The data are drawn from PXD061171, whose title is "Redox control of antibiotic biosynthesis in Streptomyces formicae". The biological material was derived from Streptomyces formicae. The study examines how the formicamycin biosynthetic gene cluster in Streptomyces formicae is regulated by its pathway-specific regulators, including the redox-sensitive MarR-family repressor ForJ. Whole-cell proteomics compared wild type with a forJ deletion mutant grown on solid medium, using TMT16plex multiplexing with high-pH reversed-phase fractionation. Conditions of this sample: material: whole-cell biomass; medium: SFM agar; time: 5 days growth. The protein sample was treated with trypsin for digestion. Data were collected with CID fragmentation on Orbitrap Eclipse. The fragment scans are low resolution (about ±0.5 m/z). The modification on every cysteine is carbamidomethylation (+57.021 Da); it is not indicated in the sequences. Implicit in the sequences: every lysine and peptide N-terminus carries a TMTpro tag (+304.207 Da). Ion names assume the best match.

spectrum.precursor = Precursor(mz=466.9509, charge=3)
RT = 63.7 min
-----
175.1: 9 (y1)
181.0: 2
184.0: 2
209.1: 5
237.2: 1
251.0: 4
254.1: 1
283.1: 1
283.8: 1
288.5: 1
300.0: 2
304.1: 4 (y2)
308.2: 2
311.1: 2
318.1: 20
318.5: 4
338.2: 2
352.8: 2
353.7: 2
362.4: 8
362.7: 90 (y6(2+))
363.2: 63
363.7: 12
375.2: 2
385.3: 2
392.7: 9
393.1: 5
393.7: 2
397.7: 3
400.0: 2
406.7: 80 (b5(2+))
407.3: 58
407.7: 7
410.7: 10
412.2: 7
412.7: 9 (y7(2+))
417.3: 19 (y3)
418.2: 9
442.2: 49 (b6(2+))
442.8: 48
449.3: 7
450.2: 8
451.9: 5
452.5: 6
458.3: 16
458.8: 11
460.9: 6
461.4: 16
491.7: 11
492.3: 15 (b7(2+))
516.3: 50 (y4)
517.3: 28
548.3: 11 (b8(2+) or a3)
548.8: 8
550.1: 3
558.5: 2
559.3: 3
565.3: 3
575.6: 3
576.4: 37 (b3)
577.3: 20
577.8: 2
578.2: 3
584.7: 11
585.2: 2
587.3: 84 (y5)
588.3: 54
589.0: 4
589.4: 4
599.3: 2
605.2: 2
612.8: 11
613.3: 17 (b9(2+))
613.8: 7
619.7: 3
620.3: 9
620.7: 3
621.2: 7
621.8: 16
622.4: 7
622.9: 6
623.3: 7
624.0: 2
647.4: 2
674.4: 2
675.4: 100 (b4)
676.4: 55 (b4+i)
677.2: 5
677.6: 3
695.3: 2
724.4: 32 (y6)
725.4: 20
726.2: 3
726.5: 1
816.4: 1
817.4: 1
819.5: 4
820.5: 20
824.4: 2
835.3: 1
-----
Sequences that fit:
* GTLVHAVLER 0.99
Modified residues: only the fixed ones
Mass error: -0.5 ppm
Matched intensity: 49%
Cleavages seen: 7 of 9
Residues the ladder does not order: G1-L3